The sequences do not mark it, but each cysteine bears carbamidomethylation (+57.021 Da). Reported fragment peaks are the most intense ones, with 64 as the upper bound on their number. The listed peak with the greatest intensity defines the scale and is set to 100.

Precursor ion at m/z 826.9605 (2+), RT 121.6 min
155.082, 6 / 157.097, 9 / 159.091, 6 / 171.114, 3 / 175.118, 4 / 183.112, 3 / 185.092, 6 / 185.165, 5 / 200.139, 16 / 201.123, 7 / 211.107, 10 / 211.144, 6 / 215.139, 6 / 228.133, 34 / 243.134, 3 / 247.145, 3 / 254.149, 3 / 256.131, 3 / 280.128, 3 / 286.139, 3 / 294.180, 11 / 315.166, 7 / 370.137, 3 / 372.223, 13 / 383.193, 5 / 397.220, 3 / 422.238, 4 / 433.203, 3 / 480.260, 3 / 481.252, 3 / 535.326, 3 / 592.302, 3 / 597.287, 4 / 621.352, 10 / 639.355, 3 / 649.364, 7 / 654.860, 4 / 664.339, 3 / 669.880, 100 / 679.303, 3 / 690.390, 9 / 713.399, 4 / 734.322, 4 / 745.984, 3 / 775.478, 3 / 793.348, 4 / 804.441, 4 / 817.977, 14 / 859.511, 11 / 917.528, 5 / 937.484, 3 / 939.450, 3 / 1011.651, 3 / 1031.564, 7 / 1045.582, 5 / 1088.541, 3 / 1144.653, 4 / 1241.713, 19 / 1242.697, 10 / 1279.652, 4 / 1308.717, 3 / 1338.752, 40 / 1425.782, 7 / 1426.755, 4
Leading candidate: NLSPPLNLNPLWFK
Assignment confidence: near certain
Molecular formula: C80H121N19O19; Share of listed intensity explained: 67%; Backbone bonds with an ion: 10 of 13; Cleavage: one end was not made by the enzyme
Assignments: y11(2+) 669.880, y11 1338.752, b2 228.133, y10 1241.713, a2 200.139, y2 294.180, b2-NH3 211.107, y10(2+) 621.352, SP-CO internal 157.097, y5 690.390, b3 315.166, y12 1425.782, y8 1031.564, PPLNLN internal 649.364, LS internal 201.123, immonium W 159.091, SP internal 185.092, PL internal 211.144, y7 917.528, y12(2+) 713.399, y9 1144.653, y6 804.441, PPLN internal 422.238, y3 480.260, PPLNL internal 535.326, LS-H2O internal 183.112, PLW internal 397.220

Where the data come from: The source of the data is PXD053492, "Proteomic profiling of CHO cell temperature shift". The sample derives from Cricetulus griseus. The sample: strain: CHO-K1 (monoclonal antibody producing); material: cells; medium: SFM-II; treatment: temperature shift to 31 °C. Proteins were subjected to digestion with trypsin. The mass spectrometer used was Orbitrap Eclipse, with HCD as the fragmentation method.